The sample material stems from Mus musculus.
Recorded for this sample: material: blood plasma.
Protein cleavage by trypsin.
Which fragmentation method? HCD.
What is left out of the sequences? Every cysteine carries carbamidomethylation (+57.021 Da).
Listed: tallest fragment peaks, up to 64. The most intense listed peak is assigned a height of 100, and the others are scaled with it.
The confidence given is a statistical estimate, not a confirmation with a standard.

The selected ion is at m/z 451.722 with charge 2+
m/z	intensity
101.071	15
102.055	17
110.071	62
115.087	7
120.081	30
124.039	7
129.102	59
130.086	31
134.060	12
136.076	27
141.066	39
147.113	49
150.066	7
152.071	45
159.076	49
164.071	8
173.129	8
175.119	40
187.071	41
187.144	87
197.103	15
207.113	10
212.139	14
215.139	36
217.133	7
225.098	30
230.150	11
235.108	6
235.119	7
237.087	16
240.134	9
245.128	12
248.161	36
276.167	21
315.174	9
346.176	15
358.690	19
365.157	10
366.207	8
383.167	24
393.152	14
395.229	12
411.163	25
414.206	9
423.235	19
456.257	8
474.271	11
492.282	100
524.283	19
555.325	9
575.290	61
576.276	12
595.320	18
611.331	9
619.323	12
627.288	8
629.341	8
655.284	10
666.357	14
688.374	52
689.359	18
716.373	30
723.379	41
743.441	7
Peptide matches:
* GESHPFTK	high, 99%
Elemental formula: C40H59N11O13
Monoisotopic mass: 901.4294 Da
Matched intensity: 46%
Taxon: Mus musculus
Identified fragments: y1+ at 147.11, y2+ at 248.16, y3+ at 395.23, y4+ at 492.28, y5+ at 629.34, y5++ at 315.17, y6+ at 716.37, y6++ at 358.69, b2+ at 187.07, b4+ at 411.16, b6+ at 655.28, y1-H2O+ at 129.10, y1-NH3+ at 130.09, y2-H2O+ at 230.15, y4-H2O+ at 474.27, y5-H2O+ at 611.33, y7-H2O++ at 414.21, b4-H2O+ at 393.15, a2+ at 159.08, a4+ at 383.17, a6+ at 627.29, PFT internal at 346.18, imm. E at 102.06, imm. H at 110.07, imm. F at 120.08